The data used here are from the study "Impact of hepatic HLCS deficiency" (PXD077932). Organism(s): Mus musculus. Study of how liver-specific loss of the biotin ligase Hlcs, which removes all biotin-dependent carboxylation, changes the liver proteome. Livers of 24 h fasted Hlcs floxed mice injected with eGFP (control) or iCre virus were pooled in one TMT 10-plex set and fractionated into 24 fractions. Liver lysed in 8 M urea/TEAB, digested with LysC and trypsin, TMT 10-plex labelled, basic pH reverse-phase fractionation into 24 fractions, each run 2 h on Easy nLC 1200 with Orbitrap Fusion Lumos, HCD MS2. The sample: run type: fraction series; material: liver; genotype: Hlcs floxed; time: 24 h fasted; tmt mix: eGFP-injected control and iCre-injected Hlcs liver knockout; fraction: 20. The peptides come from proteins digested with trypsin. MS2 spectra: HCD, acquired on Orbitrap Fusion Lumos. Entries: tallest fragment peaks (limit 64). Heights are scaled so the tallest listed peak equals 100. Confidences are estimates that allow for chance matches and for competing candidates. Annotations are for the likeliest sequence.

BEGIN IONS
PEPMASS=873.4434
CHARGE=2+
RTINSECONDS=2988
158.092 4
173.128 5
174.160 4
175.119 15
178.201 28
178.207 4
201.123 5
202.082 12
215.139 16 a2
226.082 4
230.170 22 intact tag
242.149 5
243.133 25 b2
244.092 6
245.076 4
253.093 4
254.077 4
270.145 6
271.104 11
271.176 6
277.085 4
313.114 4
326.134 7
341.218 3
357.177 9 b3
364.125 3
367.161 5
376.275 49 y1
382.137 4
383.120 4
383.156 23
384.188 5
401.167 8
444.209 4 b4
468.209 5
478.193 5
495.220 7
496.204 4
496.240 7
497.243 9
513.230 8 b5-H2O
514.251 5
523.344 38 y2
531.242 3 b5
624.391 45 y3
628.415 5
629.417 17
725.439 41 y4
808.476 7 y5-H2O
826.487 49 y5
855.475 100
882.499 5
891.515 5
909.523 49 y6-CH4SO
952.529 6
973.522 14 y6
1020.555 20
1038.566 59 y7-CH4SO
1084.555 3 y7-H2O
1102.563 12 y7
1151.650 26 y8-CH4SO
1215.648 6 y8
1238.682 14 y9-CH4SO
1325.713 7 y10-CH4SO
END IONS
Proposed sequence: LENSSLEM(ox)TTTFK(tmt) (prob. 0.99)
Intensity explained: 56%
Cleavages seen: 11 of 12
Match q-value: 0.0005
Protein: Thymocyte nuclear protein 1 (Thyn1, Q91YJ3)
Measured neutral mass: 1744.872 Da
Residues whose order the peaks leave open: L1-E2